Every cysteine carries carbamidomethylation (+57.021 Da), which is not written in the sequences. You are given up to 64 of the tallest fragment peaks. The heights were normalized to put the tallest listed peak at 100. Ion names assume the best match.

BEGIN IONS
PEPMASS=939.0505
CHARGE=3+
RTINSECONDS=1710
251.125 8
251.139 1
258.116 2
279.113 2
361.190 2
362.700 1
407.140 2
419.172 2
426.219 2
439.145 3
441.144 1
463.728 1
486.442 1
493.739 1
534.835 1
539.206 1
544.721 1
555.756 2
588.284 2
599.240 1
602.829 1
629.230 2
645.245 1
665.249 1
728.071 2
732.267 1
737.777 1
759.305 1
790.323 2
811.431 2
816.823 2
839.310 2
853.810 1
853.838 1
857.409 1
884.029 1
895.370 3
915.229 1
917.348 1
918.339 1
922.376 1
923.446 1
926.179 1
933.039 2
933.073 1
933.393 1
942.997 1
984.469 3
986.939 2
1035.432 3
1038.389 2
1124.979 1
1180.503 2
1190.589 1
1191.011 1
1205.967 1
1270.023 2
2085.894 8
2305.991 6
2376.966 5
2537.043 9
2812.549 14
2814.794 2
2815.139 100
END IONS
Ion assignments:
- y19, 2085.894
- y20++, 1124.979
- y21, 2305.991
- y22, 2376.966
- y23, 2537.043
- y24+++, 895.370
- b2, 279.113
- b3, 439.145
- b12++, 737.777
- b15++, 917.348
- y22-NH3++, 1180.503
- b18-NH3++, 1038.389
- a2, 251.125
- p-H2O+++, 933.039
- p-NH3+++, 933.393
- p, 2815.139
First choice: MFCAGYDQEEKDACQGDSGGPHVTR [probable, 90%]
Modified residues: only the fixed ones
Formula: C114H171N35O43S3
Intensity explained: 64%
Cleavages seen: 8 of 24
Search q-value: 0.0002
Measured neutral mass: 2814.130 Da
Order taken from the database: D7-D12, A13-Q15, G16-R25

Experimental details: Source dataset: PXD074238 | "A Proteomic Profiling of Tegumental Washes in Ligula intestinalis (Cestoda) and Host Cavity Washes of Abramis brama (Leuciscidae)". The protease used was trypsin. Source instrument: timsTOF Pro.